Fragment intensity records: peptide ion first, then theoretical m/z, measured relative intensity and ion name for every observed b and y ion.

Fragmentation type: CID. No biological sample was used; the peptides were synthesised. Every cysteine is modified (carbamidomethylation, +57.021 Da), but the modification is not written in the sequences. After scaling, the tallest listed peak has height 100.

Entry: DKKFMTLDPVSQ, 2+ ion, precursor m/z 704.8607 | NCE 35
234.108	13	y2
244.129	2	b2
333.177	1	y3
372.224	2	b3
430.230	57	y4
519.293	3	b4
545.257	14	y5
588.310	5	b10^2
631.826	11	b11^2
647.347	15	y11^2
650.333	12	b5
658.341	3	y6
751.381	5	b6
759.388	8	y7
864.465	26	b7
890.429	4	y8
979.492	100	b8
1037.497	4	y9
1165.592	6	y10
1175.613	23	b10
1262.645	9	b11

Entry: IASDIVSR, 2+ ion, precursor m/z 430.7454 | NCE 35
175.119	1	y1
185.128	33	b2
262.151	8	y2
272.160	4	b3
338.685	4	y6^2
361.219	19	y3
374.203	3	y7^2
387.187	8	b4
474.303	7	y4
500.271	9	b5
589.330	7	y5
599.340	8	b6
676.362	100	y6
747.400	13	y7

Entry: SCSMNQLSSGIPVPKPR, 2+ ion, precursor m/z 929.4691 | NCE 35
272.172	3	y2
400.267	2	y3
466.142	4	b4
497.319	38	y4
519.309	2	y10^2
575.851	2	y11^2
580.185	3	b5
596.388	2	y5
639.880	2	y12^2
693.441	100	y6
696.902	2	y13^2
708.244	3	b6
762.422	3	y14^2
793.887	4	b15^2
805.938	12	y15^2
806.525	14	y7
821.328	6	b7
842.413	1	b16^2
863.546	14	y8
885.953	11	y16^2
908.360	3	b8
950.578	14	y9
995.392	1	b9
1037.610	33	y10
1052.414	4	b10
1150.694	15	y11
1165.498	15	b11
1262.550	2	b12
1278.753	6	y12
1361.619	10	b13
1392.796	7	y13
1523.836	2	y14
1586.766	3	b15
1610.868	2	y15
1683.819	2	b16

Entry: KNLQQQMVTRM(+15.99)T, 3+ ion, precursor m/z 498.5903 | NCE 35
243.145	2	b2
262.628	2	y4^2
267.101	4	y2
306.677	10	b5^2
312.163	15	y5^2
356.229	9	b3
370.706	45	b6^2
377.683	8	y6^2
423.202	19	y3
436.226	72	b7^2
441.712	10	y7^2
484.288	17	b4
485.761	74	b8^2
505.742	23	y8^2
524.250	100	y4
536.284	18	b9^2
569.771	8	y9^2
612.346	13	b5
614.335	33	b10^2
623.318	99	y5
626.313	5	y10^2
683.334	2	y11^2
687.853	32	b11^2
740.405	16	b6
754.359	27	y6
871.445	13	b7
882.417	2	y7
970.514	2	b8

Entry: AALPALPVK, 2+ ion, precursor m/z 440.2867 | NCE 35
143.081	3	b2
256.166	31	b3
312.708	31	y6^2
343.234	3	y3
369.250	56	y7^2
456.318	1	y4
527.355	2	y5
537.340	3	b6
624.408	100	y6
733.461	1	b8
737.492	7	y7

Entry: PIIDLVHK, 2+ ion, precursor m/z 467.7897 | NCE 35
147.113	3	y1
211.144	32	b2
284.172	5	y2
324.228	7	b3
362.721	2	y6^2
383.240	4	y3
394.737	6	b7^2
419.263	4	y7^2
439.255	11	b4
496.324	10	y4
552.339	4	b5
611.351	21	y5
651.408	5	b6
724.435	100	y6
788.466	10	b7
837.519	8	y7

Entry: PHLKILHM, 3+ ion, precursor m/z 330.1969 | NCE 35
150.058	37	y1
235.119	100	b2
238.653	18	b4^2
257.146	54	y4^2
287.117	15	y2
295.195	23	b5^2
321.194	8	y5^2
348.203	15	b3
377.736	52	y6^2
400.201	51	y3
420.266	92	b7^2
446.265	100	y7^2
476.298	21	b4
513.285	33	y4
641.380	3	y5

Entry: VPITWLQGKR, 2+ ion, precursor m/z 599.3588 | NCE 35
175.119	2	y1
197.128	4	b2
303.214	1	y2
310.213	4	b3
360.235	7	y3
394.232	2	y6^2
411.260	5	b4
444.756	7	y7^2
488.294	10	y4
501.298	11	y8^2
512.303	2	b9^2
549.825	100	y9^2
710.424	4	b6
787.457	18	y6
838.482	4	b7
888.505	29	y7
895.504	1	b8
1001.589	13	y8
1023.599	7	b9
1098.642	2	y9

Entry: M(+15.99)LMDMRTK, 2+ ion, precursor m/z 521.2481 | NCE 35
261.127	32	b2
391.188	18	y6^2
392.167	32	b3
397.672	9	b6^2
404.262	18	y3
447.730	14	y7^2
448.195	18	b7^2
507.194	68	b4
535.302	68	y4
638.235	9	b5
650.329	73	y5
781.370	100	y6
794.336	9	b6
894.454	18	y7
895.383	23	b7

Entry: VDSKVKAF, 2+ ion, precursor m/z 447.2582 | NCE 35
166.086	8	y1
215.103	10	b2
215.618	4	b4^2
237.123	6	y2
302.135	2	b3
340.211	100	y6^2
365.218	8	y3
397.724	19	y7^2
430.230	2	b4
464.287	11	y4
529.298	4	b5
592.382	3	y5
657.393	6	b6
679.414	23	y6
728.430	7	b7
794.441	5	y7

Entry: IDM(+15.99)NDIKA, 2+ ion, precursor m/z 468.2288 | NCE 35
218.150	25	y2
331.234	33	y3
423.705	100	b7^2
446.261	8	y4
605.224	42	b5
707.339	25	y6
718.308	25	b6
822.366	25	y7

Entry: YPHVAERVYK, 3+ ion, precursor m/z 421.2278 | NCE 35
261.123	53	b2
283.176	4	y4^2
383.216	7	y6^2
398.182	2	b3
432.751	16	y7^2
501.280	100	y8^2
549.806	60	y9^2
558.285	7	b9^2
765.425	4	y6

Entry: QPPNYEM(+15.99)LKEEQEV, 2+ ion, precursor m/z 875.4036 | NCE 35
375.187	18	y3
504.230	18	y4
633.273	24	y5
688.314	18	b11^2
729.320	6	b6
752.343	18	b12^2
761.368	71	y6
762.848	100	y12^2
811.374	53	y13^2
816.864	29	b13^2
989.440	12	b8
1021.487	47	y8
1150.530	82	y9
1313.593	18	y10
1524.689	24	y12